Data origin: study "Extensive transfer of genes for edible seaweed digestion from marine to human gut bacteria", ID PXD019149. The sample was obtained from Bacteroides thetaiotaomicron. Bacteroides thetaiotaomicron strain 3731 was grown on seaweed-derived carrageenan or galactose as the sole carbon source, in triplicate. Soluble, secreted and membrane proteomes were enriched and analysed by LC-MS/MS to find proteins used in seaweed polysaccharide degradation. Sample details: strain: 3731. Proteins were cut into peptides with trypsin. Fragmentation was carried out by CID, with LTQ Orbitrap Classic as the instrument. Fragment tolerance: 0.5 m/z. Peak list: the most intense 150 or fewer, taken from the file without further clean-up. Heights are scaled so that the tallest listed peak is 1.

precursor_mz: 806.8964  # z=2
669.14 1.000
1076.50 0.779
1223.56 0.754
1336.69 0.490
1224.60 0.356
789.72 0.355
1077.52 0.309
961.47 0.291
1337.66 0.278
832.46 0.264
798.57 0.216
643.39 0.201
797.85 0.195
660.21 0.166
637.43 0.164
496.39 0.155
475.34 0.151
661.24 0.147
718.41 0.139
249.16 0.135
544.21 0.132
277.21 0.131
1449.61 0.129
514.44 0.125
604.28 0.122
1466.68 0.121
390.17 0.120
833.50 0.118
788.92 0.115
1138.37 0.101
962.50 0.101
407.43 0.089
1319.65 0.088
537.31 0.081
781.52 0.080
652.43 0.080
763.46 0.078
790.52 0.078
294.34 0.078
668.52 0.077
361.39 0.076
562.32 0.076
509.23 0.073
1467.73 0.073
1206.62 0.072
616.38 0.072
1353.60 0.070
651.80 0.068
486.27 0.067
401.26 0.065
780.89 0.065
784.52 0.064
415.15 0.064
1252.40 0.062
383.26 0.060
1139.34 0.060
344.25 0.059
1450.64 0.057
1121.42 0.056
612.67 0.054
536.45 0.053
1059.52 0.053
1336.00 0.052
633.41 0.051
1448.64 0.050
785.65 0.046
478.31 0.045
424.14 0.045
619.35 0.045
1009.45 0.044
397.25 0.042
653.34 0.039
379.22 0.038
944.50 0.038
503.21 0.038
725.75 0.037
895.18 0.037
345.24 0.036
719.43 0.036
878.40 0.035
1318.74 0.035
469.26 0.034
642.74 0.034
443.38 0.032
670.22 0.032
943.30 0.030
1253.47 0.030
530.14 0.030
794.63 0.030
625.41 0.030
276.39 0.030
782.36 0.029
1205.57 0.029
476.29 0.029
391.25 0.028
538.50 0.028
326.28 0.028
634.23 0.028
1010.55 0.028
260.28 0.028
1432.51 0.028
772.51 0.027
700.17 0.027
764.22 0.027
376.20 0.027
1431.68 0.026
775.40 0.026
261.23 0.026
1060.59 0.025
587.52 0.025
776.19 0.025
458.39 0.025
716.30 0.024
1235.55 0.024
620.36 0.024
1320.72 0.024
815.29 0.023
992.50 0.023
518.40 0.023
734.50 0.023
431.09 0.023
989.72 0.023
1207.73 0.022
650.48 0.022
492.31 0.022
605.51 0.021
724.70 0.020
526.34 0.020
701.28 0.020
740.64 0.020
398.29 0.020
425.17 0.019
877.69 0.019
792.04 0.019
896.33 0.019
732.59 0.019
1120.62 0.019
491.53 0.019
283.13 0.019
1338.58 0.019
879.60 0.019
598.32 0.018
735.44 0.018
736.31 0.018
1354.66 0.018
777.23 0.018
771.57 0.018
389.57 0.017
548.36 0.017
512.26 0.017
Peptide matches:
- YILFDENNENTLK - 99%
Modifications: none
Cleavages seen: 11 of 12
Neutral mass: 1611.778 Da
Labelled peaks: a2 249.16; y2 260.28; b2 277.21; y3-17 344.25; y3 361.39; b3 390.17; b3 iso1 391.25; y4 475.34; y4 iso1 476.29; b4 537.31; b4 iso1 538.50; y5 604.28; b5 652.43; b5 iso1 653.34; y11^2+ 669.14; y6 718.41; y6 iso1 719.43; b6-18 763.46; b6 781.52; b6 iso1 782.36; parent-18^2+ 797.85; y7 832.46; y7 iso1 833.50; b7-17 878.40; b7-17 iso1 879.60; y8-17 944.50; y8 961.47; y8 iso1 962.50; b8-17 992.50; b8 1009.45; b8 iso1 1010.55; y9-17 1059.52; y9-17 iso1 1060.59; y9 1076.50; y9 iso1 1077.52; y10-18 1205.57; y10 1223.56; y10 iso1 1224.60; b10-17 1235.55; y11-18 1318.74; y11-17 1319.65; y11-17 iso1 1320.72; y11 1336.69; y11 iso1 1337.66; b11 1353.60; b11 iso1 1354.66; b12-18 1448.64; y12 or b12-17 1449.61; b12 1466.68; b12 iso1 1467.73